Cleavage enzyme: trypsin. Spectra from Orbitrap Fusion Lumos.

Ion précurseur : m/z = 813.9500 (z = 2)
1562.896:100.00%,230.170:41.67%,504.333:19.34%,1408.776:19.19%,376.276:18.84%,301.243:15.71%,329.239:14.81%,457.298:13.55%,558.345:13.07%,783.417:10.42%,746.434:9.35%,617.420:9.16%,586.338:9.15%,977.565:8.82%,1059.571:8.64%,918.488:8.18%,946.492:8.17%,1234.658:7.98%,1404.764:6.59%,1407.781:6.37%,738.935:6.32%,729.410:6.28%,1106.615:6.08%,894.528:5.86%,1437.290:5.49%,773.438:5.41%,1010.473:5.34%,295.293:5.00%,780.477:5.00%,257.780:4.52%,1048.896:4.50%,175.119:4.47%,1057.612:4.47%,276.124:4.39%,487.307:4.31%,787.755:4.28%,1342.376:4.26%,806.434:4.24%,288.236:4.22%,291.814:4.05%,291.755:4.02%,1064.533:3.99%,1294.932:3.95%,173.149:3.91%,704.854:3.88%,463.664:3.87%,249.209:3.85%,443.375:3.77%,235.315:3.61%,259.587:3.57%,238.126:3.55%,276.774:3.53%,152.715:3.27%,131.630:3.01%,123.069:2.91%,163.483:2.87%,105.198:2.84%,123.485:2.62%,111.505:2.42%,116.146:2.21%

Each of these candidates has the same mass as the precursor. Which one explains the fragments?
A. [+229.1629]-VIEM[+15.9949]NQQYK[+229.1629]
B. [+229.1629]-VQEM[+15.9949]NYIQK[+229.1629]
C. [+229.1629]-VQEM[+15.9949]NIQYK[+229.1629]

Answer: B

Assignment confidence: very strong, 99%
Peaks accounted for:
intact tag: 230.170
a1: 301.243
b1: 329.239
y1: 376.276
b2: 457.298
y2-NH3: 487.307
y2: 504.333
a3: 558.345
b3: 586.338
y3: 617.420
y4: 780.477
b5-CH4SO: 783.417
y5: 894.528
y6-CH4SO: 977.565
b6: 1010.473
b7-CH4SO: 1059.571
y8-CH4SO: 1234.658